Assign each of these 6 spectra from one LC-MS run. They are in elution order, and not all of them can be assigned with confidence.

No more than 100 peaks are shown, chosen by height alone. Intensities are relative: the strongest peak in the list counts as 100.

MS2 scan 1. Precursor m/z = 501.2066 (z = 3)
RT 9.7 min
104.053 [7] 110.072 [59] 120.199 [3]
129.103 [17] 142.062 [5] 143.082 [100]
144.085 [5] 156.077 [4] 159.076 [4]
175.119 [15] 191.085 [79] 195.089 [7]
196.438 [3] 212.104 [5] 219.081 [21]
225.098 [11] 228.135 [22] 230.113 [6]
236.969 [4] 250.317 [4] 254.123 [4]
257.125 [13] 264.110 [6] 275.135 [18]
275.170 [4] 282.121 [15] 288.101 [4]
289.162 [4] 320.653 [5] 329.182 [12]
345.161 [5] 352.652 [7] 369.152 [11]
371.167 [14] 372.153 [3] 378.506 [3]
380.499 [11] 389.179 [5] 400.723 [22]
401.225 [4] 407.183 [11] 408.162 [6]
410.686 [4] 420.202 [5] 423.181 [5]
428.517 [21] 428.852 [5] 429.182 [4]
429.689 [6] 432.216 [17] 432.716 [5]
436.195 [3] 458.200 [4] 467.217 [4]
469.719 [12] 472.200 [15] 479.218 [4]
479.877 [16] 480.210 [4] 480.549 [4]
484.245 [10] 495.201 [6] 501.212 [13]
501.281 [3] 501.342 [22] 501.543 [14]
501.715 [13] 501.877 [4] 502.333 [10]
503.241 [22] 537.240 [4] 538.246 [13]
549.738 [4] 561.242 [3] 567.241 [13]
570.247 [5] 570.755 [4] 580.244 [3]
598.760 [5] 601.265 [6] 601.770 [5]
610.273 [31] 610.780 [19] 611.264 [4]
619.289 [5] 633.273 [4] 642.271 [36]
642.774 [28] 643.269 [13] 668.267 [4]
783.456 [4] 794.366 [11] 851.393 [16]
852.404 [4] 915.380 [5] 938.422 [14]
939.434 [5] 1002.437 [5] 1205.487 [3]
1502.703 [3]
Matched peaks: 175.119 = y1 +R, 289.162 = y2 +N, 420.202 = y3 +M, 567.241 = y4 +M[+15.9949], 352.652 = y5++ +H, 429.689 = y7++ +PG, 915.380 = y8 +G, 458.200 = y8++, 1002.437 = y9 +S, 570.247 = y10++ +H, 598.760 = y11++ +G, 642.271 = y12++ +S, 428.517 = y12+++, 472.200 = y13+++ +M, 219.081 = b2 +SM, 503.241 = y4-CH4SO, 320.653 = y5-CH4SO++, 851.393 = y8-CH4SO, 938.422 = y9-CH4SO, 538.246 = y10-CH4SO++, 561.242 = y10-H2O++, 610.273 = y12-CH4SO++, 633.273 = y12-H2O++, 288.101 = b3-H2O, 191.085 = a2, 479.877 = p-CH4SO+++, 495.201 = p-H2O+++, 501.212 = p+++, 212.104 = internal GPG, 264.110 = internal SGH-H2O, 282.121 = internal SGH, 369.152 = internal SGHS, 104.053 = imm M, 110.072 = imm H, 428.852 = y12+++ isotope, 429.182 = y12+++ 2nd isotope, 480.210 = p-CH4SO+++ isotope, 501.543 = p+++ isotope, 501.877 = p+++ 2nd isotope, 610.780 = y12-CH4SO++ isotope, 642.774 = y12++ isotope, 852.404 = y8-CH4SO isotope, 939.434 = y9-CH4SO isotope
Proposed peptide: SMSGHSGPGHM[+15.9949]MNR
Estimated confidence: likely, 75%
Runners-up: SMSGHSGPGHMM[+15.9949]NR - unlikely, 15%
The fragments leave the site open.
From protein: Scaffold attachment factor B1 (SAFB, Q15424)
Protein positions: 855-868
Protein's organism: Homo sapiens

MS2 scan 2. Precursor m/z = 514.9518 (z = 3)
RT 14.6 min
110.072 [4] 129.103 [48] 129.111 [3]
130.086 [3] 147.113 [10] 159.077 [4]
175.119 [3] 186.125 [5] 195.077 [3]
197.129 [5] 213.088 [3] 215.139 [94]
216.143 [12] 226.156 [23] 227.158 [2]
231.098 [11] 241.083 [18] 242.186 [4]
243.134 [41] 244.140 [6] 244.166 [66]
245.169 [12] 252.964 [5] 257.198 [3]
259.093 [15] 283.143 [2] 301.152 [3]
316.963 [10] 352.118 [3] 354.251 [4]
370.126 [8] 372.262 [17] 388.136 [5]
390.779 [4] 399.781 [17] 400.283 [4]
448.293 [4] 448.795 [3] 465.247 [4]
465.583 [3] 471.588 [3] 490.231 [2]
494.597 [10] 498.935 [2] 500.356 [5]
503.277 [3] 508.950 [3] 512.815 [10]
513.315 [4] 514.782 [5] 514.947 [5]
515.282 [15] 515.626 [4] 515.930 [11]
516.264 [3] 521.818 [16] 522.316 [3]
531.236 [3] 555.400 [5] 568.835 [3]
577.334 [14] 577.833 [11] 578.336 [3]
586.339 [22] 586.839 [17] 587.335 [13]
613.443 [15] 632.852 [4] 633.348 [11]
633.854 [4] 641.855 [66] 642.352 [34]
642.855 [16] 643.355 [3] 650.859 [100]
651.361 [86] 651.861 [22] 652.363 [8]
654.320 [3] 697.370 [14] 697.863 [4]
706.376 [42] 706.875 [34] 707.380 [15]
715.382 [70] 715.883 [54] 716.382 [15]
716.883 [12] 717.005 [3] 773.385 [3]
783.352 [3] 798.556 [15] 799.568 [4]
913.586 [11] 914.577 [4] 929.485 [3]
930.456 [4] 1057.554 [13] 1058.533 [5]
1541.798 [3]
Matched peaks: 147.113 = y1 +K, 244.166 = y2 +P, 372.262 = y3 +K, 500.356 = y4 +K, 613.443 = y5 +L, 798.556 = y7 +GK, 399.781 = y7++, 913.586 = y8 +D, 521.818 = y9++ +E, 586.339 = y10++ +E, 650.859 = y11++ +E, 715.382 = y12++ +E, 243.134 = b2 +LE, 129.103 = y1-H2O, 130.086 = y1-NH3, 226.156 = y2-H2O, 354.251 = y3-H2O, 448.293 = y8-H2O++, 512.815 = y9-H2O++, 577.334 = y10-H2O++, 641.855 = y11-H2O++, 706.376 = y12-H2O++, 215.139 = a2, 508.950 = p-H2O+++, 186.125 = internal GK, 231.098 = internal EE-CO, 241.083 = internal EE-H2O, 242.186 = internal KL, 257.198 = internal KK, 259.093 = internal EE, 301.152 = internal DGK, 370.126 = internal EEE-H2O, 388.136 = internal EEE, 216.143 = a2 isotope, 227.158 = y2-H2O isotope, 244.140 = b2 isotope, 245.169 = y2 isotope, 400.283 = y7++ isotope, 448.795 = y8-H2O++ isotope, 513.315 = y9-H2O++ isotope, 522.316 = y9++ isotope, 577.833 = y10-H2O++ isotope, 578.336 = y10-H2O++ 2nd isotope, 586.839 = y10++ isotope, 587.335 = y10++ 2nd isotope, 642.352 = y11-H2O++ isotope, 642.855 = y11-H2O++ 2nd isotope, 643.355 = y11-H2O++ 3rd isotope, 651.361 = y11++ isotope, 651.861 = y11++ 2nd isotope, 652.363 = y11++ 3rd isotope, 706.875 = y12-H2O++ isotope, 707.380 = y12-H2O++ 2nd isotope, 715.883 = y12++ isotope, 716.382 = y12++ 2nd isotope, 716.883 = y12++ 3rd isotope
Proposed peptide: LEEEEDGKLKKPK
Estimated confidence: confident, 99%
Runners-up: none found
From protein: DNA topoisomerase 1 (TOP1, P11387)
Protein positions: 165-177
Protein's organism: Homo sapiens

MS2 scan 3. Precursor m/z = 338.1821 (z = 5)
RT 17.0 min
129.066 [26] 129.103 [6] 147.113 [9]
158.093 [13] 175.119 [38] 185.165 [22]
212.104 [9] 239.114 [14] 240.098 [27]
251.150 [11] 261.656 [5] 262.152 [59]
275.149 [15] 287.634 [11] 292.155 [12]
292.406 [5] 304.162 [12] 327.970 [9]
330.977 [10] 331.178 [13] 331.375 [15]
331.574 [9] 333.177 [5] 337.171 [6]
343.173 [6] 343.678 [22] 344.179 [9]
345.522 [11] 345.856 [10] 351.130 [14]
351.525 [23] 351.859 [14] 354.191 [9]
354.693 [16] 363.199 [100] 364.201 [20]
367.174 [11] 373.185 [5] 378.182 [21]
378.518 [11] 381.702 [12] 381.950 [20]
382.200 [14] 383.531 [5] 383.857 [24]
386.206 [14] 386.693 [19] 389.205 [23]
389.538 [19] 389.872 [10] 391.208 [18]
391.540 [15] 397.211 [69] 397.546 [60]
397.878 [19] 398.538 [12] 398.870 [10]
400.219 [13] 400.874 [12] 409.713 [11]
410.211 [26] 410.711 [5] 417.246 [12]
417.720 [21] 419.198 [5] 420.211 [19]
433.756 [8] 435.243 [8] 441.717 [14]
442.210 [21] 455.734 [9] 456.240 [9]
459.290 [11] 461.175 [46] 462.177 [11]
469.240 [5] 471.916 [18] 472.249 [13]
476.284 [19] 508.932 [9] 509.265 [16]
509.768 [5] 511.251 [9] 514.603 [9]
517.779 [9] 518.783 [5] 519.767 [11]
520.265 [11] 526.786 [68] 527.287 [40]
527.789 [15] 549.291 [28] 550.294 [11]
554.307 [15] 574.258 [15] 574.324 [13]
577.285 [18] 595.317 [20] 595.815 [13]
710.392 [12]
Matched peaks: 175.119 = y1 +R, 262.152 = y2 +S, 363.199 = y3 +T, 476.284 = y4 +L, 710.392 = y6 +PH, 433.756 = y7++ +R, 526.786 = y9++ +GE, 351.525 = y9+++, 595.317 = y10++ +H, 397.211 = y10+++, 158.093 = y1-NH3, 517.779 = y9-H2O++, 239.114 = b2-H2O, 240.098 = b2-NH3, 367.174 = b3-H2O, 343.173 = internal GER, 520.265 = internal ERPH, 351.859 = y9+++ isotope, 364.201 = y3 isotope, 397.546 = y10+++ isotope, 397.878 = y10+++ 2nd isotope, 527.287 = y9++ isotope, 527.789 = y9++ 2nd isotope, 595.815 = y10++ isotope
Proposed peptide: QQQLHGERPHLTSR
Estimated confidence: confident, 99%
Runners-up: none found
From protein: Coiled-coil domain-containing protein 137 (CCDC137, Q6PK04)
Protein positions: 269-282
Protein's organism: Homo sapiens

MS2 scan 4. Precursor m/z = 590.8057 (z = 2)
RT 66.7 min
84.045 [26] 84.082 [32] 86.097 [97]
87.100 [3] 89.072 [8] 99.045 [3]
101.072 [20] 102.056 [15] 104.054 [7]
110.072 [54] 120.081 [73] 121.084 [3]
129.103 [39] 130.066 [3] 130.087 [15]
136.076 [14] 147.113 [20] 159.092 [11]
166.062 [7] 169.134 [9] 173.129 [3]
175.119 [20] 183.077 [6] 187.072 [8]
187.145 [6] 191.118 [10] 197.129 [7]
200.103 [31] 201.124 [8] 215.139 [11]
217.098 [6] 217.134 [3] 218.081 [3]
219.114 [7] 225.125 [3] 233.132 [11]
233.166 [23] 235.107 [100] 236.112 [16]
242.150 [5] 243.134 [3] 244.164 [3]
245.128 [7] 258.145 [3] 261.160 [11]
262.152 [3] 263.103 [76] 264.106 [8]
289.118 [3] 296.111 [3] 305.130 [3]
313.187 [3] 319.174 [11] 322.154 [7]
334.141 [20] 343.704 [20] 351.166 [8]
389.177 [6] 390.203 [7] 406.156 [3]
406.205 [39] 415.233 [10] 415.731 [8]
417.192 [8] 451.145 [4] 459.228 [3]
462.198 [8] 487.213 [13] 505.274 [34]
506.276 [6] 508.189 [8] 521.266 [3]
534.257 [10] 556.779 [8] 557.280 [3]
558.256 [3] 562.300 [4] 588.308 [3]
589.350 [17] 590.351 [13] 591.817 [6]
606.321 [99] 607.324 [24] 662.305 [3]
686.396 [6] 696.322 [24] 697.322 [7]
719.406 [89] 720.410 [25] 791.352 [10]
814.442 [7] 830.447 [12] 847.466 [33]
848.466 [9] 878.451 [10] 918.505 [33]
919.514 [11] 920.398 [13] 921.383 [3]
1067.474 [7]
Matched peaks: 175.119 = y1 +R, 262.152 = y2 +S, 319.174 = y3 +G, 406.205 = y4 +S, 505.274 = y5 +V, 606.321 = y6 +T, 719.406 = y7 +L, 847.466 = y8 +Q, 918.505 = y9 +A, 263.103 = b2 +N[+0.9840]F, 334.141 = b3 +A, 462.198 = b4 +Q, 245.128 = y2-NH3, 389.177 = y4-NH3, 588.308 = y6-H2O, 415.233 = y8-H2O++, 558.256 = b5-NH3, 235.107 = a2, 173.129 = internal TV-CO, 187.145 = internal LT-CO, 191.118 = internal FA-CO, 197.129 = internal LT-H2O, 200.103 = internal AQ, 201.124 = internal TV, 215.139 = internal LT, 219.114 = internal FA, 242.150 = internal QL, 313.187 = internal AQL, 84.045 = imm Q-NH3, 86.097 = imm L/I, 101.072 = imm Q, 120.081 = imm F, 87.100 = imm L/I isotope, 121.084 = imm F isotope, 236.112 = a2 isotope, 264.106 = b2 isotope, 415.731 = y8-H2O++ isotope, 506.276 = y5 isotope, 607.324 = y6 isotope, 720.410 = y7 isotope, 848.466 = y8 isotope, 919.514 = y9 isotope
Proposed peptide: N[+0.9840]FAQLTVSGSR
Estimated confidence: confident, 99%
Runners-up: none found
From protein: Replication factor C subunit 4 (RFC4, P35249)
Protein positions: 125-135
Protein's organism: Homo sapiens

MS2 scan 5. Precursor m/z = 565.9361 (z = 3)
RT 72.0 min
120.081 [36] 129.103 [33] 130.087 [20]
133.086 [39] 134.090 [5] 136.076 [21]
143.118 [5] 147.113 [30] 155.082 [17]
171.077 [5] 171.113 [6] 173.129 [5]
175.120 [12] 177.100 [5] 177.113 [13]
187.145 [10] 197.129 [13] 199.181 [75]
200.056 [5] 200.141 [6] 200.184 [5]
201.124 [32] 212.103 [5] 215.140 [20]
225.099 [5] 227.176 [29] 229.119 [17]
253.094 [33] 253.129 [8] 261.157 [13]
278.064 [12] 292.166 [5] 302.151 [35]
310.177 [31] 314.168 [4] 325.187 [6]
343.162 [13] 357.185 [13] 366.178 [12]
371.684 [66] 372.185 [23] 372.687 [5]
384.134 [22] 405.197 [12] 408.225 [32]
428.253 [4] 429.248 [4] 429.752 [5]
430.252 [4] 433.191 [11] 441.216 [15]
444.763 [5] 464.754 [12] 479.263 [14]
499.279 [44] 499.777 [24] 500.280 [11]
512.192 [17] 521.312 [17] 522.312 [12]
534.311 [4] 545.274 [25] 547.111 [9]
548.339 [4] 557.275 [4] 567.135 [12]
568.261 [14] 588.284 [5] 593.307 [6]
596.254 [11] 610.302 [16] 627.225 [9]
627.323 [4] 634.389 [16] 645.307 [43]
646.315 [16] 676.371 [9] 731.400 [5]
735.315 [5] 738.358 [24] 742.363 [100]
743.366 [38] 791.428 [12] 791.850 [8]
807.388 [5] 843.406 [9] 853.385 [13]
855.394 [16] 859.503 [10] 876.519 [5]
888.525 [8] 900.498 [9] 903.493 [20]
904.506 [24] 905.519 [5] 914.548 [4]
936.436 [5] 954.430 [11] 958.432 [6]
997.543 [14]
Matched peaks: 147.113 = y1 +K, 310.177 = y2 +Y, 441.216 = y3 +M, 588.284 = y4 +F, 645.307 = y5 +G, 742.363 = y6 +P, 371.684 = y6++, 843.406 = y7 +T, 958.432 = y8 +N[+0.9840], 735.315 = y12++, 791.850 = y13++ +L, 227.176 = b2 +LL, 479.263 = b4 +DH, 610.302 = b5 +M, 738.358 = b6 +Q, 853.385 = b7 +N[+0.9840], 954.430 = b8 +T, 129.103 = y1-H2O, 130.087 = y1-NH3, 292.166 = y2-H2O, 936.436 = b8-H2O, 199.181 = a2, 302.151 = internal PGF, 366.178 = internal LDH, 384.134 = internal DHM, 433.191 = internal PGFM, 512.192 = internal DHMQ, 596.254 = internal PGFMY, 120.081 = imm F, 136.076 = imm Y, 200.184 = a2 isotope, 372.185 = y6++ isotope, 372.687 = y6++ 2nd isotope, 646.315 = y5 isotope, 743.366 = y6 isotope
Proposed peptide: LLDHMQN[+0.9840]TPGFMYK
Estimated confidence: confident, 99%
Runners-up: none found
From protein: ATP-dependent RNA helicase DDX18 (DDX18, Q9NVP1)
Protein positions: 312-325
Protein's organism: Homo sapiens

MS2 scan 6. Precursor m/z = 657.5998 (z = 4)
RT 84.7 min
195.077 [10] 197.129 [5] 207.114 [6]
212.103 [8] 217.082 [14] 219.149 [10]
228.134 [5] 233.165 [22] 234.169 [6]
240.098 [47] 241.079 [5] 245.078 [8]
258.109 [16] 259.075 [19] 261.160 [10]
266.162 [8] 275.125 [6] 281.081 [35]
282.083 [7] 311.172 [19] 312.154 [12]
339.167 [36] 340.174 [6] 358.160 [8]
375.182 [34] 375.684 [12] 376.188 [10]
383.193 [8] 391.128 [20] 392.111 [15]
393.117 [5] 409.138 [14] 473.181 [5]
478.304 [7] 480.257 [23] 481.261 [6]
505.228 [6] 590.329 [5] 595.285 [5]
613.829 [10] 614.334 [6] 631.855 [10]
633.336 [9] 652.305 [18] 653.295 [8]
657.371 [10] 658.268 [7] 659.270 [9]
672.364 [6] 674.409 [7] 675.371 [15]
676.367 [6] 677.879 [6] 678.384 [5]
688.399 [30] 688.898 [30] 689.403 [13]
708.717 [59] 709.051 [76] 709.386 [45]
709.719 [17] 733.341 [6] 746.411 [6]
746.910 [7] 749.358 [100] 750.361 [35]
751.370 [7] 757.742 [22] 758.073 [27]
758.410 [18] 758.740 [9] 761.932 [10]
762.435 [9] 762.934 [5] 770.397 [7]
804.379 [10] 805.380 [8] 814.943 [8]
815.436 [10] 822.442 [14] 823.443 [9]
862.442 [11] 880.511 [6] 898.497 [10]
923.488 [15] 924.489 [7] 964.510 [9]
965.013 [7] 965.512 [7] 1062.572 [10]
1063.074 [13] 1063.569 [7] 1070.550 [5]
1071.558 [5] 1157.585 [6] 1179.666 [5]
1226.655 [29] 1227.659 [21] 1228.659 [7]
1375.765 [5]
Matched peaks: 480.257 = y4, 595.285 = y5 +D, 652.305 = y6 +G, 749.358 = y7 +P, 375.182 = y7++, 862.442 = y8 +L, 1226.655 = y12, 613.829 = y12++, 677.879 = y13++ +K, 746.411 = y14++ +H, 814.943 = y15++ +H, 964.510 = y18++ +DAL, 1062.572 = y20++ +PV, 708.717 = y20+++, 757.742 = y21+++ +F, 258.109 = b2 +EQ, 240.098 = b2-H2O, 241.079 = b2-NH3, 339.167 = b3-H2O, 197.129 = internal PV, 228.134 = internal QV, 266.162 = internal HK, 275.125 = internal HH, 312.154 = internal PVD, 383.193 = internal PVDA, 478.304 = internal PGPLL, 633.336 = internal PVDALH, 375.684 = y7++ isotope, 376.188 = y7++ 2nd isotope, 481.261 = y4 isotope, 614.334 = y12++ isotope, 678.384 = y13++ isotope, 709.051 = y20+++ isotope, 709.386 = y20+++ 2nd isotope, 709.719 = y20+++ 3rd isotope, 746.910 = y14++ isotope, 750.361 = y7 isotope, 751.370 = y7 2nd isotope, 758.073 = y21+++ isotope, 758.410 = y21+++ 2nd isotope, 758.740 = y21+++ 3rd isotope, 965.013 = y18++ isotope, 965.512 = y18++ 2nd isotope, 1063.074 = y20++ isotope, 1063.569 = y20++ 2nd isotope, 1227.659 = y12 isotope, 1228.659 = y12 2nd isotope
Proposed peptide: EQVFPVDALHHKPGPLLPGDSAFR
Estimated confidence: confident, 99%
Runners-up: none found
From protein: DNA polymerase subunit gamma-2 (POLG2, Q9UHN1)
Protein positions: 123-146
Protein's organism: Homo sapiens

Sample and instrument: Source organism: Homo sapiens. Conditions of this sample: treatment: SP1 motif DNA; method: label-free; digestion: trypsin and LysC. Peptides were generated by digestion with trypsin. Spectra were acquired by HCD fragmentation.